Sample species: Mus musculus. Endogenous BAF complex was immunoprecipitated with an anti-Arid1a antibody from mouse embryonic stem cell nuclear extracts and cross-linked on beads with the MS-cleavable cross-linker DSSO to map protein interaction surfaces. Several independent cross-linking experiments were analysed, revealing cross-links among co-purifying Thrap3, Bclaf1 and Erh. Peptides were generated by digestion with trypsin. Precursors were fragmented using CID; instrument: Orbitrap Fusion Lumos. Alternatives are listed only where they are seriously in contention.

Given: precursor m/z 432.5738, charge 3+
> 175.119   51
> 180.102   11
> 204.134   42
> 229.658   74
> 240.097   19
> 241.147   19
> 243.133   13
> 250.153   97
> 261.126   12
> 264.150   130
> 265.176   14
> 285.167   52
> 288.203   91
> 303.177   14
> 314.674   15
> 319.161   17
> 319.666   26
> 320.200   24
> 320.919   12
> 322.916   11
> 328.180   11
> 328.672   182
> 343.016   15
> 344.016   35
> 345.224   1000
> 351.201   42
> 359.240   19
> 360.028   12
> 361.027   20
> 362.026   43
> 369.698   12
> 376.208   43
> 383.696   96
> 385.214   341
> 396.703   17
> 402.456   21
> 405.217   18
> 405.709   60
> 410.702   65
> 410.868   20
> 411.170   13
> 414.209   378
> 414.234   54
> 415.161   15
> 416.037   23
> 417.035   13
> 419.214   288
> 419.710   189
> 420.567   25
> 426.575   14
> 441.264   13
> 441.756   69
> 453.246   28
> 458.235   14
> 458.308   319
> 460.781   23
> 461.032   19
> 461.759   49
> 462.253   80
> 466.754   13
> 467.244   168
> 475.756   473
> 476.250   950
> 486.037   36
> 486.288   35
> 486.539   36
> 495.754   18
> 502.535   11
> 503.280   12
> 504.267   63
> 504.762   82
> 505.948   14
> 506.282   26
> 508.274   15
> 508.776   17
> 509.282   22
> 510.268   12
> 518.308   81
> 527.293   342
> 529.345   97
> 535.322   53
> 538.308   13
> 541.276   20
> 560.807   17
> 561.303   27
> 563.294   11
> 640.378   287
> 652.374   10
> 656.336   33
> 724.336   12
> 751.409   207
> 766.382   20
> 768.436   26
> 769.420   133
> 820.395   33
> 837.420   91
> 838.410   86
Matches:
1. RQELEQ[Ammonia-loss]ALGIR (prob. 90%)
Modifications: ammonia loss on Q6
Mass error: +0.2 ppm
Explained intensity: 69%
Backbone bonds with an ion: 9 of 10
From protein: SWI/SNF-related matrix-associated actin-dependent regulator of chromatin subfamily D member 1 (Smarcd1, Q61466)
Ions assigned: 175.12 y(1)+, 229.66 y(4)++, 243.13 int(EL), 264.15 b(4)++, 265.18 y(5)++, 285.17 b(2)+, 288.20 y(2)+, 319.67 b(5)-H2O++, 328.67 b(5)++, 345.22 y(3)+, 376.21 y(7)-H2O++, 385.21 y(7)++, 410.70 b(7)-H2O++, 414.21 b(3)+, 419.71 b(7)++, 426.58 prec-H2O+++, 441.76 y(8)++, 458.31 y(4)+, 467.24 b(8)-H2O++, 476.25 b(8)++, 495.75 b(9)-H2O++, 504.76 b(9)++, 506.28 y(9)++, 509.28 b(4)-H2O+, 510.27 b(4)-NH3+, 527.29 b(4)+, 529.35 y(5)+, 561.30 b(10)++, 640.38 y(6)+, 656.34 b(5)+, 751.41 y(7)-H2O+, 769.42 y(7)+, 820.40 b(7)-H2O+, 838.41 b(7)+